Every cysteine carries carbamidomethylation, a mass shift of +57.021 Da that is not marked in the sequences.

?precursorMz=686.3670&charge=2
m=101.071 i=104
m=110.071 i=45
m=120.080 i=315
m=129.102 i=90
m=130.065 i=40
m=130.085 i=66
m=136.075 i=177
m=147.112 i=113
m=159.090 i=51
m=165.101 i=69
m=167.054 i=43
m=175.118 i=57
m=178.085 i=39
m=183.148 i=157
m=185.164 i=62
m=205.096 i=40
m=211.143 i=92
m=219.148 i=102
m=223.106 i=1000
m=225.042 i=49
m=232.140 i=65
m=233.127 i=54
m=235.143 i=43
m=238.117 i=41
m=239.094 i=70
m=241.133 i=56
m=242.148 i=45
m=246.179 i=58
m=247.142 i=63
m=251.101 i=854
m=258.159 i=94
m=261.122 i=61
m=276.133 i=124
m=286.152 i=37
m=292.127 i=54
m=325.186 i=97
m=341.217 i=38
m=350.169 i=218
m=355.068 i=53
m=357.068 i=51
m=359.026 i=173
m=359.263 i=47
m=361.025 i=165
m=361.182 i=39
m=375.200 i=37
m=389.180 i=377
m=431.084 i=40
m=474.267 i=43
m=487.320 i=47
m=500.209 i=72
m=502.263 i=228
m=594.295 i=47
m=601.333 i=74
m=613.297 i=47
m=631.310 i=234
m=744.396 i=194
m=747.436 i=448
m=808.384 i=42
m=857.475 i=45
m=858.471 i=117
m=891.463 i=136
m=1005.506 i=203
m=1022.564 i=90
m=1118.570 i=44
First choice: SYVFQPYQLVK
Estimated probability: 99%
Other candidates: none
Theoretical neutral mass: 1370.7234 Da
Explained intensity: 63%
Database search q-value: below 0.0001
Neutral mass: 1370.719 Da
Residues whose order the peaks leave open: S1-Y2, F4-Q5, P6-Y7
Peak identities: 101.071 [Q immonium], 120.080 [F immonium], 129.102 [y1-H2O], 130.085 [y1-NH3], 136.075 [Y immonium], 147.112 [y1], 219.148 [int VF-CO], 223.106 [a2], 233.127 [int PY-CO], 242.148 [int QL], 246.179 [y2], 247.142 [int VF], 251.101 [b2], 261.122 [int PY], 276.133 [int FQ], 292.127 [int YQ], 341.217 [int QLV], 350.169 [b3], 359.263 [y3], 375.200 [int VFQ], 389.180 [int QPY], 487.320 [y4], 502.263 [int PYQL], 601.333 [int PYQLV], 747.436 [y6], 858.471 [y7-NH3], 1022.564 [y8]
Another precursor seems to contribute: ASPLNFIGNVEGR (2+, m/z 687.36): 175.118 [y1], 232.140 [y2], 361.182 [y3], 631.310 [y6], 744.396 [y7], 891.463 [y8], 1005.506 [y9]

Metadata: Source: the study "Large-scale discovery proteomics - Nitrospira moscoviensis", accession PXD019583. Sample source (organism): Nitrospira moscoviensis. The peptides come from proteins digested with trypsin. Data acquired on Q Exactive.